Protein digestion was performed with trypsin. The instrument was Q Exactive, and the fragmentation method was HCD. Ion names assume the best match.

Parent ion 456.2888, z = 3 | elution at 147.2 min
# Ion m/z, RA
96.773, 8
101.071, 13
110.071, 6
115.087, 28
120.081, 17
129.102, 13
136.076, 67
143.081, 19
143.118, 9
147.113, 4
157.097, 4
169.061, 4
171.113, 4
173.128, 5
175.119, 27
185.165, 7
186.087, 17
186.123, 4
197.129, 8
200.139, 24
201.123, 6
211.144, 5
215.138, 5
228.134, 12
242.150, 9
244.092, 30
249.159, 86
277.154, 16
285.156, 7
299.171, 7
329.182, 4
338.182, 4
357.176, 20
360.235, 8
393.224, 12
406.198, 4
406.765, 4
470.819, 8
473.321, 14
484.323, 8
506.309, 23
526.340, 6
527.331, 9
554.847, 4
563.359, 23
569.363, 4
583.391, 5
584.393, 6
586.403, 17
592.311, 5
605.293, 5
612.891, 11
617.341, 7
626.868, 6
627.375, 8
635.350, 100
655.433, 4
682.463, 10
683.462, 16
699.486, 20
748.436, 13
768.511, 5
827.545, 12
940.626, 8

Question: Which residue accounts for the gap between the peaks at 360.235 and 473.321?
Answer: Peak-to-peak difference 113.086; matches leucine or isoleucine (L/I), residue mass 113.084.

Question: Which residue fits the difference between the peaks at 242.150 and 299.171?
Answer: Taking the difference yields 57.021, in agreement with glycine (G), residue mass 57.021.

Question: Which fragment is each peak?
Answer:
y1 +R: 175.12
y2 +K[+57.0215]: 360.24
y3 +I: 473.32
y4 +L: 586.40
y5 +L: 699.49
y6 +Q: 827.55
y7 +L: 940.63
y7++: 470.82
y9++ +GQ: 563.36
y10++ +V: 612.89
b2 +AA: 143.08
b3 +V: 242.15
b4 +G: 299.17
y5-NH3: 682.46
y9-NH3++: 554.85
a2: 115.09
int AVG: 228.13
int VGQ: 285.16
imm(Q): 101.07

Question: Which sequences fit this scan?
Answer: AAVGQLQLLIK[+57.0215]R (prob. 90%)

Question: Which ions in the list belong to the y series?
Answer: y1, y2, y3, y4, y5, y6, y7, y9 and y10.